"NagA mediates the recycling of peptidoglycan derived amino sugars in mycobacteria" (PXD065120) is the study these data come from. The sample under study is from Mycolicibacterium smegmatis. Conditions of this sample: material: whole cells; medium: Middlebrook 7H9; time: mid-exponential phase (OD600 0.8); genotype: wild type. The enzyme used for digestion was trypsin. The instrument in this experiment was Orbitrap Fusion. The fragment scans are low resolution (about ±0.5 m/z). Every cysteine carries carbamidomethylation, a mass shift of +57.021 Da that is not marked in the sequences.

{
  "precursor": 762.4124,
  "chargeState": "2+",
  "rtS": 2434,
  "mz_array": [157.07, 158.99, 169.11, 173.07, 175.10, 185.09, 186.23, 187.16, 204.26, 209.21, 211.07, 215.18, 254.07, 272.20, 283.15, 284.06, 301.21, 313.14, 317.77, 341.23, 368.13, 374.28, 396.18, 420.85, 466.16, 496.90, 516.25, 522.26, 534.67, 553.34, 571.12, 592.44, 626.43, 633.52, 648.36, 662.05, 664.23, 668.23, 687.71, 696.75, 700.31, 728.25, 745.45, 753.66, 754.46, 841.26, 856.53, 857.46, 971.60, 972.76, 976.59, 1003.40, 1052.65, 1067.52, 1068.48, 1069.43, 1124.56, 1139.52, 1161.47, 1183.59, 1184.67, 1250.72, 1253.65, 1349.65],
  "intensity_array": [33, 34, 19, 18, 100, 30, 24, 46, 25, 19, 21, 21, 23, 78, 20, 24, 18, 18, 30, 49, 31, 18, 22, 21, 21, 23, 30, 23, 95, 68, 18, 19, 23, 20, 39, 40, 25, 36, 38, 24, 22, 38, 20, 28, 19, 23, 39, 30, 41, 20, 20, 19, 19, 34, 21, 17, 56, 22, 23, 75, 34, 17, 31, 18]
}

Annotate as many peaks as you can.
175.10: y(1); 626.43: y(6); 856.53: y(8); 971.60: y(9); 1183.59: y(11); 592.44: y(11)^2; 185.09: b(2); 341.23: b(3); 553.34: b(5); 668.23: b(6); 1139.52: b(11); 1349.65: b(13); 313.14: a(3); 157.07: a(2) or y(1)-H2O; 753.66: precursor-H2O^2; 972.76: y(9)+i; 1184.67: y(11)+i

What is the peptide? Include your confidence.
LARPDDETLGAPLR
Certainty: 0.99

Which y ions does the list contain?
y1, y6, y8, y9 and y11.

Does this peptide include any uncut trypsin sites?
It has none.

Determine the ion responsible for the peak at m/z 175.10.
m/z 175.10 represents y(1), namely the last residue (R), charge 1+.